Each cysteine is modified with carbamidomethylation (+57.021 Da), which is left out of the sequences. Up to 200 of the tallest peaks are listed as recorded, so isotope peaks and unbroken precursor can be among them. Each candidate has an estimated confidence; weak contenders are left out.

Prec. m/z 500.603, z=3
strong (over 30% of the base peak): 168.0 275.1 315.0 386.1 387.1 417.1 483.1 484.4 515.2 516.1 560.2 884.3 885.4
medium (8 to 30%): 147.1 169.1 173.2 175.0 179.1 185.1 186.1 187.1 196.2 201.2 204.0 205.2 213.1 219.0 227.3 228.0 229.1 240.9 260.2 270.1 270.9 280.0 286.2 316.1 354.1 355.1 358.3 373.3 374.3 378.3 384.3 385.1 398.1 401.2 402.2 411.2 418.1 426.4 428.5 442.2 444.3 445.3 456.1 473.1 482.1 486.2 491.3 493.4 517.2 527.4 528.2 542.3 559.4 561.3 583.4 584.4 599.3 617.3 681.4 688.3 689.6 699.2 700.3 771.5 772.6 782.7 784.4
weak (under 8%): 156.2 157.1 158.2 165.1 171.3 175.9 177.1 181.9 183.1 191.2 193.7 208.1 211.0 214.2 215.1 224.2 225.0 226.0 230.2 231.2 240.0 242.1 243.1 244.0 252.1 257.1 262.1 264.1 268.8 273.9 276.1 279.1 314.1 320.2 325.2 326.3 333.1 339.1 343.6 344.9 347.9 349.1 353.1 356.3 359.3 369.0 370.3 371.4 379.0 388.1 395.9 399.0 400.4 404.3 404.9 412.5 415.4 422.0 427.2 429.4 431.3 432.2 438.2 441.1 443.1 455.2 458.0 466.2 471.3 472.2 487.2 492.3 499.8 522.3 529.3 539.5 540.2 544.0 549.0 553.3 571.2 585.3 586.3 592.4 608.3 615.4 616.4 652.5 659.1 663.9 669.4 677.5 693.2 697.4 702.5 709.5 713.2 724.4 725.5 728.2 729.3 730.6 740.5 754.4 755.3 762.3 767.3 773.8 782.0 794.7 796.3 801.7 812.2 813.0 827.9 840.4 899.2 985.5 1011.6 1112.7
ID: QGFAE[Dehydrated]PSLKDAVAGK
Confidence: uncertain
Other possibilities: QGFAEPS[Dehydrated]LKDAVAGK (outside chance)
Same sequence; the site is what is uncertain.
Precursor neutral mass: 1498.787 Da
Ion assignments under the best match: 515.2 = b(5); 560.2 = y(6); 386.1 = b(4)-H2O; 168.0 = b(2)-H2O; 315.0 = b(3)-H2O; 275.1 = y(3); 688.3 = y(7); 445.3 = y(5); 699.2 = b(7); 584.4 = y(12) 2+; 493.4 = y(10) 2+; 561.3 = y(6) isotope; 204.0 = y(2); 147.1 = y(1); 401.2 = y(8) 2+; 528.2 = b(10) 2+; 700.3 = b(7) isotope; 985.5 = y(10); 333.1 = b(3)

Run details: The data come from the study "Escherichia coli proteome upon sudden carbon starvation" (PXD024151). Species of origin: Escherichia coli. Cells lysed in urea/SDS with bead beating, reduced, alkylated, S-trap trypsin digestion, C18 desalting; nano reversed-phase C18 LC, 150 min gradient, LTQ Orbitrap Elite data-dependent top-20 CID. Experimental condition: material: cells. The peptides come from proteins digested with trypsin. Instrument: LTQ Orbitrap Elite, CID. MS2 resolution: low (0.5 m/z tolerance).